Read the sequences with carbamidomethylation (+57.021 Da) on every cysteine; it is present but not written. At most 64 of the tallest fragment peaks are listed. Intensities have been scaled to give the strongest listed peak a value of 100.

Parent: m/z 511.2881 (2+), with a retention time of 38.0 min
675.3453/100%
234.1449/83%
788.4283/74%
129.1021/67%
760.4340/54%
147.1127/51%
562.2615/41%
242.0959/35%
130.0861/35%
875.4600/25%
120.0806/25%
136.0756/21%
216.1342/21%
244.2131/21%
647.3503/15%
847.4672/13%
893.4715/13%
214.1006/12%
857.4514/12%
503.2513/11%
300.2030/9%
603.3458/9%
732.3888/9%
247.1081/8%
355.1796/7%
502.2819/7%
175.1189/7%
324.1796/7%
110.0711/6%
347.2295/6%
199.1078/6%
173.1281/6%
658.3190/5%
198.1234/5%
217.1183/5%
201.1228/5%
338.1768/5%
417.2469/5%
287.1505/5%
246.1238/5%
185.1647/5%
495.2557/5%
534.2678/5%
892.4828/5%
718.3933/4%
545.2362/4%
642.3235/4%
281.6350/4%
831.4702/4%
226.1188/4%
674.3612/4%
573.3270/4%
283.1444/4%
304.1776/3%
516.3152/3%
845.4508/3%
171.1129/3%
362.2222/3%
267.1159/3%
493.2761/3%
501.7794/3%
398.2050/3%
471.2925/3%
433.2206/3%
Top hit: FREELISK
Confidence: 99%
Modifications: none
Calculated mass: 1020.5604 Da
Intensity explained: 72%
Backbone bonds with an ion: 6 of 7
Order not shown by the fragments: F1-R2
Fragment matches: F immonium at 120.08; y(1)-H2O at 129.10; y(1)-NH3 at 130.09; y(1) at 147.11; int IS-CO at 173.13; int IS at 201.12; y(2)-H2O at 216.13; y(2)-NH3 at 217.12; y(2) at 234.14; b(4)^2 at 281.64; b(2)-NH3 at 287.15; b(2) at 304.18; b(5)^2 at 338.18; y(3) at 347.23; b(3) at 433.22; p-H2O^2 at 502.28; a(4) at 534.27; b(4)-NH3 at 545.24; b(4) at 562.26; a(5) at 647.35; b(5)-NH3 at 658.32; b(5) at 675.35; y(6) at 718.39; a(6) at 760.43; b(6) at 788.43; a(7) at 847.47; b(7)-H2O at 857.45; b(7) at 875.46

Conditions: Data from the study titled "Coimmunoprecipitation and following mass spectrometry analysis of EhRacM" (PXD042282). The sample under study is from Entamoeba histolytica HM-1:IMSS. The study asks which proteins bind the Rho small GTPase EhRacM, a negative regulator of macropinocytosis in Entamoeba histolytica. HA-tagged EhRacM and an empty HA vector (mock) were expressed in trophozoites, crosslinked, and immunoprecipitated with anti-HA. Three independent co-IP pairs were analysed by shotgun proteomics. Conditions of this sample: strain: HM-1:IMSS; material: trophozoites; genotype: empty vector (pEhEx-HA mock); treatment: DSP crosslinking; medium: BIS medium; extract: anti-HA co-immunoprecipitation eluate. Protein digestion was performed with trypsin. Spectra from Orbitrap Fusion Lumos.